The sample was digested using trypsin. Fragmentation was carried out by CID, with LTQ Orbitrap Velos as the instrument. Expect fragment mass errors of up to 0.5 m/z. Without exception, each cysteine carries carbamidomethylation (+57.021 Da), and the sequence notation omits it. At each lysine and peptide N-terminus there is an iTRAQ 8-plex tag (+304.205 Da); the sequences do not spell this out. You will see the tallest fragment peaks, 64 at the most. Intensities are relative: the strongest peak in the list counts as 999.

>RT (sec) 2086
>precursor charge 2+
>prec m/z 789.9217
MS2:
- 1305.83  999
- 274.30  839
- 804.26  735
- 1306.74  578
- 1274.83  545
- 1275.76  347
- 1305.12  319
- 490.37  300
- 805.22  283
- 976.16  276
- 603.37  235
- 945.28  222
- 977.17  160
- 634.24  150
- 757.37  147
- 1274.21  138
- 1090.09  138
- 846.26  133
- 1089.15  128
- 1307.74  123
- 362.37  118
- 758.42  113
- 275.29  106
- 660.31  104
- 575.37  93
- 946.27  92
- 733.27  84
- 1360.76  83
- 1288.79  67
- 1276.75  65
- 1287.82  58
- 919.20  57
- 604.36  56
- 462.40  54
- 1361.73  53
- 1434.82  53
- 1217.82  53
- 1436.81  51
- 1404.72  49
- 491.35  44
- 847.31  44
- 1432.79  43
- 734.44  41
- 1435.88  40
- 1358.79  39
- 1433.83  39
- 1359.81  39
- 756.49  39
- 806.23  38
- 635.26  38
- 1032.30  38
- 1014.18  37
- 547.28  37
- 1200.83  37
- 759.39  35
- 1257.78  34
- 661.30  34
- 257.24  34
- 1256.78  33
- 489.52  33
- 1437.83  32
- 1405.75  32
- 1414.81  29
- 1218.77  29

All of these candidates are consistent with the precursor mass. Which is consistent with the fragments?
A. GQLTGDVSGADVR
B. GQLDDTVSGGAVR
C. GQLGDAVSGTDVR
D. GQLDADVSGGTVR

C fits best.

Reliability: high
Peaks accounted for:
  274.30 y2
  547.28 y5
  634.24 y6
  733.27 y7
  804.26 y8
  976.16 y10
  362.37 b1
  603.37 b3
  660.31 b4
  846.26 b6
  945.28 b7
  1032.30 b8
  1305.83 b11
  1404.72 b12
  757.37 b5-H2O
  462.40 a2
  575.37 a3
  490.37 y4 or b2
  604.36 b3 M+1
  635.26 y6 M+1
  661.30 b4 M+1
  734.44 y7 M+1
  805.22 y8 M+1
  847.31 b6 M+1
  946.27 b7 M+1
  977.17 y10 M+1
  1306.74 b11 M+1
  1405.75 b12 M+1